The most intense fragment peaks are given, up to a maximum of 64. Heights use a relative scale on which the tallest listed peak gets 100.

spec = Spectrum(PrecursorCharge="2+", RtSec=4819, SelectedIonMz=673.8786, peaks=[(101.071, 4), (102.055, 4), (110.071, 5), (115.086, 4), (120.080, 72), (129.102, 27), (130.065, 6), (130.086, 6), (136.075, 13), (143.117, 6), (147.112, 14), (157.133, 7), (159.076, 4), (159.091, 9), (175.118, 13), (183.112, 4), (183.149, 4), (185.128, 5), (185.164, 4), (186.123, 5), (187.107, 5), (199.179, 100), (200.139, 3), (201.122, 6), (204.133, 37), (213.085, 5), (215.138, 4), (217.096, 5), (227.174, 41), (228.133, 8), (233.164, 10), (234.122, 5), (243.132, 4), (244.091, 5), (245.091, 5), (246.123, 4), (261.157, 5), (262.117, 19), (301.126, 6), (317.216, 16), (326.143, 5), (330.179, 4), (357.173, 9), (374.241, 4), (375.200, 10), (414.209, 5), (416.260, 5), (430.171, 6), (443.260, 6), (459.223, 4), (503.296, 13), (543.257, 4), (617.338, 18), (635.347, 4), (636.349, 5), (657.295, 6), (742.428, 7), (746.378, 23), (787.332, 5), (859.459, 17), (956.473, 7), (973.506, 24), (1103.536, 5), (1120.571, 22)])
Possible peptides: {"LLFNLENWLGK": 0.99}
PTMs: none
Elemental formula: C65H99N15O16
Theoretical neutral mass: 1345.7394 Da
Precursor mass error: +2.4 ppm
Intensity explained: 79%
Backbone bonds with an ion: 9 of 10
Measured neutral mass: 1345.743 Da
Peak assignments: 147.11 = y1, 204.13 = y2, 317.22 = y3, 503.30 = y4, 617.34 = y5, 746.38 = y6, 859.46 = y7, 973.51 = y8, 1120.57 = y9, 227.17 = b2, 374.24 = b3, 129.10 = y1-H2O, 130.09 = y1-NH3, 186.12 = y2-H2O, 187.11 = y2-NH3, 956.47 = y8-NH3, 1103.54 = y9-NH3, 199.18 = a2, 200.14 = internal NL-CO, 215.14 = internal LE-CO, 228.13 = internal NL, 233.16 = internal LF-CO, 234.12 = internal FN-CO, 243.13 = internal LE, 244.09 = internal EN, 261.16 = internal LF, 262.12 = internal FN, 301.13 = internal NW, 357.17 = internal NLE, 375.20 = internal LFN, 414.21 = internal NWL, 430.17 = internal ENW, 543.26 = internal LENW, 102.06 = immonium E, 120.08 = immonium F, 159.09 = immonium W

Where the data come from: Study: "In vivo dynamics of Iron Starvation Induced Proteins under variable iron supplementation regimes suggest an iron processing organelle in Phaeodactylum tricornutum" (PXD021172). The sample material stems from Phaeodactylum tricornutum. Recorded for this sample: material: cells. Cleavage enzyme: trypsin. The mass spectrometer used for acquisition was Q Exactive Plus.